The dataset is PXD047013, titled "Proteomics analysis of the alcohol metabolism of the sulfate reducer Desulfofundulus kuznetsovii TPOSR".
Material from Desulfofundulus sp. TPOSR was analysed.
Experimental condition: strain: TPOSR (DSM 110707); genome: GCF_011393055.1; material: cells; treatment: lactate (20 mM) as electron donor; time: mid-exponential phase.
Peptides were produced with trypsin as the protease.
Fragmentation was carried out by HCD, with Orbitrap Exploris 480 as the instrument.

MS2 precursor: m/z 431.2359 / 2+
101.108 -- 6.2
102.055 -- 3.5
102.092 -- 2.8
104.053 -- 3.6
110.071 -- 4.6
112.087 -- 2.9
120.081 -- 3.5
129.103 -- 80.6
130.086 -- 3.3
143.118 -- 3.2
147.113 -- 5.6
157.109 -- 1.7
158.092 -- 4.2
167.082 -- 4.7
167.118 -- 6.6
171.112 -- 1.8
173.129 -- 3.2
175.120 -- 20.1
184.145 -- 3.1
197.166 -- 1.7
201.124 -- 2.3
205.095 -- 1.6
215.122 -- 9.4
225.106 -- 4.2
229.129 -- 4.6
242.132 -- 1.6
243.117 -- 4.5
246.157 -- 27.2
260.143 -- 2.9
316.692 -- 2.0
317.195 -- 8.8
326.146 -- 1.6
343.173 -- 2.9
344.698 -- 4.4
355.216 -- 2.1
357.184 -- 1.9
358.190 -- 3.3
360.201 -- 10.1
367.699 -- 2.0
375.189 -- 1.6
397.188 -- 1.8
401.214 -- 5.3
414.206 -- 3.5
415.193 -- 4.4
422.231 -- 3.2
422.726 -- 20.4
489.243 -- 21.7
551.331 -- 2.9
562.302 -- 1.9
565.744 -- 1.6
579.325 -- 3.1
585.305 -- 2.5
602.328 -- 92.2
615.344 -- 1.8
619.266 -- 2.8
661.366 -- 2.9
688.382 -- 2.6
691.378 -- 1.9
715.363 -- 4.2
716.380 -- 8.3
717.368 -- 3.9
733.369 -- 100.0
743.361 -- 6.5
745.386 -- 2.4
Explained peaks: y1 +R at 175.120, y2 +A at 246.157, y3 +N at 360.201, y4 +E at 489.243, y5 +L at 602.328, y6 +M at 733.369, b2 +KM at 260.143, y1-H2O at 157.109, y1-NH3 at 158.092, y2-NH3 at 229.129, y3-NH3 at 343.173, y5-NH3 at 585.305, y6-H2O at 715.363, b2-H2O at 242.132, b2-NH3 at 243.117, b3-H2O at 355.216, a1 at 101.108, precursor-H2O++ at 422.231, precursor-NH3++ at 422.726, E immonium at 102.055, M immonium at 104.053, R-NH3 immonium at 112.087
First choice: KMLENAR (firm)
Mass error: +4.0 ppm
Share of listed intensity explained: 60%
Bonds covered: 6 of 6
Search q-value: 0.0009
Order not fixed by the main ion series: none